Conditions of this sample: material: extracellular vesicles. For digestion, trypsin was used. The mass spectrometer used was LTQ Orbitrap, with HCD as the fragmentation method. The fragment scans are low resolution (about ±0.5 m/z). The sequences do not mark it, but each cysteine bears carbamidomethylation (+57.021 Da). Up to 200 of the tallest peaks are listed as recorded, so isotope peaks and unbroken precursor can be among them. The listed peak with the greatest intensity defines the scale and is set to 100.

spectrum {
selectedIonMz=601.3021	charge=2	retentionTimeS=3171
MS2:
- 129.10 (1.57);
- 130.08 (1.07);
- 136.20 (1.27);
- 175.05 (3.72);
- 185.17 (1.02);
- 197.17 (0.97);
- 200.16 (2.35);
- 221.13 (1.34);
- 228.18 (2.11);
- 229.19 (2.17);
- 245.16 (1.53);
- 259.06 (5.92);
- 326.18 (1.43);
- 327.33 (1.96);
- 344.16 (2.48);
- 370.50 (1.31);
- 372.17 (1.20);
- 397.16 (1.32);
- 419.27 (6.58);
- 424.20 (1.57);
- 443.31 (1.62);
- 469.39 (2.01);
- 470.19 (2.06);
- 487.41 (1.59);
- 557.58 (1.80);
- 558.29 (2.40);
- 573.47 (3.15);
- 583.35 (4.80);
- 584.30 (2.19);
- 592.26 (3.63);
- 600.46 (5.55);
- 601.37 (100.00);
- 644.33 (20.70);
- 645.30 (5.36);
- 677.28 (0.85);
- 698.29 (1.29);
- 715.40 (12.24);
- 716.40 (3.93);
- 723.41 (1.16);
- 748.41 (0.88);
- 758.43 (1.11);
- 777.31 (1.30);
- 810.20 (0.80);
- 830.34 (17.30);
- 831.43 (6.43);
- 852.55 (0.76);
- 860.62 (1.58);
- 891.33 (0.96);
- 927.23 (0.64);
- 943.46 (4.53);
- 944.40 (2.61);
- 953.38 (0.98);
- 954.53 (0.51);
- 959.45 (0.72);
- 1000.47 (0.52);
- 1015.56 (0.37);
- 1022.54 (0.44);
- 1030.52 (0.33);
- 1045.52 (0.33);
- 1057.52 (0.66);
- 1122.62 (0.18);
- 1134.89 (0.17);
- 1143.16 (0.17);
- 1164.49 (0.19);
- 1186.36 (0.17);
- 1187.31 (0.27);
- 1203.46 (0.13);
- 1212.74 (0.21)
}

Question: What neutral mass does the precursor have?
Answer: Neutral mass = 2 × (m/z − 1.00728) = 1200.590 Da.

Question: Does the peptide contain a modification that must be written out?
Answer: No modifications to list.

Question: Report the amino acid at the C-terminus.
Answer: Arginine, written R.

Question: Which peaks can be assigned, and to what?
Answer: 175.05 y1, 419.27 y3, 644.33 y5, 715.40 y6, 830.34 y7, 943.46 y8, 1057.52 y9, 259.06 b3, 372.17 b4, 558.29 b6, 698.29 y6-NH3, 470.19 b5-NH3, 344.16 a4, 592.26 parent-H2O++, 645.30 y5 isotope, 716.40 y6 isotope, 831.43 y7 isotope, 944.40 y8 isotope

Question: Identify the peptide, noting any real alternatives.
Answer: GSNLDAPQPFR
Assignment confidence: 99%